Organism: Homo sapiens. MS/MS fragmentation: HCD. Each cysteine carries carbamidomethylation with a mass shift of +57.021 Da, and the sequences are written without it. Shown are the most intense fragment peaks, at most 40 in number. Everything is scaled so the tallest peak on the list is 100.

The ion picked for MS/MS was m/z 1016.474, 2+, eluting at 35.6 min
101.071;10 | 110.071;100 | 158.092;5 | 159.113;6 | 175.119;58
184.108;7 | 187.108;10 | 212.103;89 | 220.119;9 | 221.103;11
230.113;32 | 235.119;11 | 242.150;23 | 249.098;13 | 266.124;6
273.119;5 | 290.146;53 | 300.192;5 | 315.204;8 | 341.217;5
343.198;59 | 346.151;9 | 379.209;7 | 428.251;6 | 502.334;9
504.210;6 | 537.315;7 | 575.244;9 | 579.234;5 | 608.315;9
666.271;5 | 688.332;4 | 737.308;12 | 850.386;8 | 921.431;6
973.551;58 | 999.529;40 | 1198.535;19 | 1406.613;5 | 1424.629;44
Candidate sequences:
1. [+43.0058]-SVLQHPEGGYAIASSSDDR - 99%
Modifications: carbamylation on the N-terminus | Molecular formula: C84H130N26O33 | Calculated mass: 2030.9294 Da | Bonds covered: 11 of 18 | Measured neutral mass: 2030.933 Da | Residues the ladder does not order: S1-V2, Q4-H5, P6-E7, G8-Y10, S15-D17
Fragment annotation: 110.071 = H immonium; 212.103 = b2-H2O; 343.198 = b3; 175.119 = y1; 290.146 = y2; 1424.629 = y14; 230.113 = b2; 242.150 = internal LQ; 1198.535 = y12; 737.308 = y7; 235.119 = internal HP; 101.071 = Q immonium; 608.315 = b5; 575.244 = internal PEGGYA; 850.386 = y8; 315.204 = a3; 379.209 = internal LQH; 921.431 = y9; 504.210 = internal PEGGY; 266.124 = internal QH; 273.119 = y2-NH3; 1406.613 = y14-H2O; 666.271 = y6; 158.092 = y1-NH3; 579.234 = y5; 341.217 = internal VLQ